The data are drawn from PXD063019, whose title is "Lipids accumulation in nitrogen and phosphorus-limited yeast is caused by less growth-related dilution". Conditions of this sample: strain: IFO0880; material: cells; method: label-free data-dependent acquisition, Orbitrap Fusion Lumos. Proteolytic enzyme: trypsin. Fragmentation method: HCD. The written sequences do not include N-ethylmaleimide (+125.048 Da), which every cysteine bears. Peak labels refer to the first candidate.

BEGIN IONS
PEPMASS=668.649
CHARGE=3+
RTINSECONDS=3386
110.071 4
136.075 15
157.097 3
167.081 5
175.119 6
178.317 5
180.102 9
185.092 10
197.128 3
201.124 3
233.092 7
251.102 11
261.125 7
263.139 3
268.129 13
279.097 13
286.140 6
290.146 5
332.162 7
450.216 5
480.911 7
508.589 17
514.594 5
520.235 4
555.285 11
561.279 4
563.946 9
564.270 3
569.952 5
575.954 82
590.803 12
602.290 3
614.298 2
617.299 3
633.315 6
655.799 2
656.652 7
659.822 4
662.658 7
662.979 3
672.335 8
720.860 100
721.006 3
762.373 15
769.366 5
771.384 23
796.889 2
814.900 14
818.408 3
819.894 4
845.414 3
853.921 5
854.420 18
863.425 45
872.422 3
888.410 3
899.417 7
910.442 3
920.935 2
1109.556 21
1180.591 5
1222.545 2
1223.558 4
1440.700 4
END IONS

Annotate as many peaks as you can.
y1 +R 175.119; y2 +D 290.146; y4 +TE 520.235; y5 +I 633.315; y6 +E 762.373; y7 +H 899.417; y7 2+ 450.216; y9 +PI 1109.556; y9 2+ 555.285; y10 +A 1180.591; y10 2+ 590.803; y11 2+ +Y 672.335; y12 +P 1440.700; y12 2+ 720.860; y13 2+ +T 771.384; y14 2+ +S 814.900; y15 2+ +P 863.425; y15 3+ 575.954; y16 2+ +D 920.935; y16 3+ 614.298; b2 +YD 279.097; y15-H2O 2+ 854.420; a2 251.102; parent-H2O 3+ 662.658; parent-NH3 3+ 662.979; int PS-CO 157.097; int PS-H2O 167.081; int PS 185.092; int PY 261.125; int PST-H2O 268.129; int PST 286.140; int PYA 332.162; Imm-H 110.071; Imm-Y 136.075

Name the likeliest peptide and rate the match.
{"YDPSTPYAPIHEITEDR": "99%"}